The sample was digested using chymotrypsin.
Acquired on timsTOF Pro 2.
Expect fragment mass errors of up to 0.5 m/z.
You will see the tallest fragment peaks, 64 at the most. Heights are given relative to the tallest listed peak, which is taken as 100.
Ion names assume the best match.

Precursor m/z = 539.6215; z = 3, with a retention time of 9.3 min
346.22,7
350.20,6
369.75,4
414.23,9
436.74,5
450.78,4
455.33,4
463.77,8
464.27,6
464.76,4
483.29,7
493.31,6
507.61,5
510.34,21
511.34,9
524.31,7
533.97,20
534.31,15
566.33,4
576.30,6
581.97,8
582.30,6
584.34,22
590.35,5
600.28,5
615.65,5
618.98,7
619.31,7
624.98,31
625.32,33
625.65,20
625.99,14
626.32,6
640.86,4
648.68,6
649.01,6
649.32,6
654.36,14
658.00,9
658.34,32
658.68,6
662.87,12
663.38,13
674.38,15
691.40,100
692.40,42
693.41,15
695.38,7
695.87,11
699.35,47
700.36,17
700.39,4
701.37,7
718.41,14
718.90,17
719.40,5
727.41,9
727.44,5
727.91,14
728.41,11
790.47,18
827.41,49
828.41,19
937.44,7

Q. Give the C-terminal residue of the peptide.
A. That is tyrosine (Y).

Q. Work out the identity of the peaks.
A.
y5: 691.40
y5²⁺: 346.22
y6: 790.47
y12²⁺: 695.38
b5: 483.29
b6: 584.34
b7: 699.35
b7²⁺: 350.20
b8: 827.41
b8²⁺: 414.23
b9²⁺: 463.77
b11²⁺: 590.35
b12²⁺: 654.36
b13²⁺: 718.41
y4-H2O: 576.30
y5-NH3: 674.38
b6-H2O: 566.33
p-H2O³⁺: 533.97
y5 iso1: 692.40
b7 iso1: 700.36
b8 iso1: 828.41

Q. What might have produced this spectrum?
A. ARPGTTDQVPRQKY (secure, 99%)